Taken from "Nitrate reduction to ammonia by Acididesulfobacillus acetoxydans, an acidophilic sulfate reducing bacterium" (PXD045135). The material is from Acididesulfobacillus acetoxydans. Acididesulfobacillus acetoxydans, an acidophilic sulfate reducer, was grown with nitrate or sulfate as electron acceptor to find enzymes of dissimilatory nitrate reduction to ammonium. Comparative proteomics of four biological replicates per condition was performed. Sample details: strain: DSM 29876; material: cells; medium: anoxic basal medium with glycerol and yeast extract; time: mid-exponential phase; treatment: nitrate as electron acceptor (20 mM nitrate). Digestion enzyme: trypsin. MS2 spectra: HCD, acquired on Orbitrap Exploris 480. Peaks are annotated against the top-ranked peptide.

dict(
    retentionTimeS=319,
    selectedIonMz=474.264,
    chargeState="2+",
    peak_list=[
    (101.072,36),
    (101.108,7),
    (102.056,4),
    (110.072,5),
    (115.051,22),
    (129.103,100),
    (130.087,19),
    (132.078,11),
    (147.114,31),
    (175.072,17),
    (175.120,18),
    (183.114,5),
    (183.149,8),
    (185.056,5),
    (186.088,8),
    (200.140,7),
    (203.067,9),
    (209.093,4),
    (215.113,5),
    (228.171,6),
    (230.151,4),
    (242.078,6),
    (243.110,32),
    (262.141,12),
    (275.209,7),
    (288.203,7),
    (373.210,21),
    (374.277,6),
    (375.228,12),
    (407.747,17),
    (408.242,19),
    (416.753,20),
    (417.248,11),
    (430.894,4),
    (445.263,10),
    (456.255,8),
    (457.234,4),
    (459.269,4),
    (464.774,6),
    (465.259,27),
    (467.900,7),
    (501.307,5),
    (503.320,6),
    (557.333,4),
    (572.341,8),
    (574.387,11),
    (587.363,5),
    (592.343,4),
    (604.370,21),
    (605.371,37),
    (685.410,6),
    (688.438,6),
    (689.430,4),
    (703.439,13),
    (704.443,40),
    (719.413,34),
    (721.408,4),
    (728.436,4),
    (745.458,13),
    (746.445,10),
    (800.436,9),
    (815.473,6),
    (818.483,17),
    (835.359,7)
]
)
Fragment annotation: {"101.11": "immonium K", "129.10": "y1-18", "130.09": "y1-17", "147.11": "y1", "175.07": "a2", "185.06": "b2-18", "203.07": "b2", "242.08": "b3-18", "275.21": "y2", "374.28": "y3", "407.75": "y8-18^2", "408.24": "y8-17^2", "416.75": "y8^2", "465.26": "parent-18^2", "574.39": "y5", "688.44": "y6", "728.44": "y7-17", "745.46": "y7", "815.47": "y8-17"}
Plausible peptides:
1) DSGNSIVKK | secure
PTMs: none
Explained intensity: 39%
Bond coverage: 7 of 8
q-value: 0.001
Source protein: Uncharacterized protein (DEACI_0712, A0A8S0VVS4)
Protein positions: 190-198